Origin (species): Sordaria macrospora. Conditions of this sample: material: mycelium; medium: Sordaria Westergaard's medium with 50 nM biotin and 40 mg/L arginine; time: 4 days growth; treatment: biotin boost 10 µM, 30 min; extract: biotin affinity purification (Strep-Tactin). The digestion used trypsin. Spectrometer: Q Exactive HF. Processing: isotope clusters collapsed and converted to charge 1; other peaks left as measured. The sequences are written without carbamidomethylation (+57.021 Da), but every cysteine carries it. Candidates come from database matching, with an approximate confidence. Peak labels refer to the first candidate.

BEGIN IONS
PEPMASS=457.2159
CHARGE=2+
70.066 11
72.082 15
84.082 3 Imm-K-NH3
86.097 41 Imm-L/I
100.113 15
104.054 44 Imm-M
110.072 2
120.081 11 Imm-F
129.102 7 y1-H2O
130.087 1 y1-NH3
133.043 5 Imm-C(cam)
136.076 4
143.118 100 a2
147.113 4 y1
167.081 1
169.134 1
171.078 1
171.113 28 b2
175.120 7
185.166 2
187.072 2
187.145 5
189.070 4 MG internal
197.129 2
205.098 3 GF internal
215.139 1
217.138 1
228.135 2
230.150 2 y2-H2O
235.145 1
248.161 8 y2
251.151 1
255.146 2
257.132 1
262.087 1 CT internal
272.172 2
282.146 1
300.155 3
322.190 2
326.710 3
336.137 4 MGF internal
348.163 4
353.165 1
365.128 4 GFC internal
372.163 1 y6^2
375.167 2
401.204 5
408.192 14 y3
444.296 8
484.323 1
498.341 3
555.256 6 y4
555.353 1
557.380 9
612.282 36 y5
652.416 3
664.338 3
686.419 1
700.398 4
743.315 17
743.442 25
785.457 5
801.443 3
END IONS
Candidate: GLMGFCTK (prob. 0.99)
Calculated monoisotopic mass: 912.4197 Da; Share of listed intensity explained: 64%; Specificity: one end was not made by the enzyme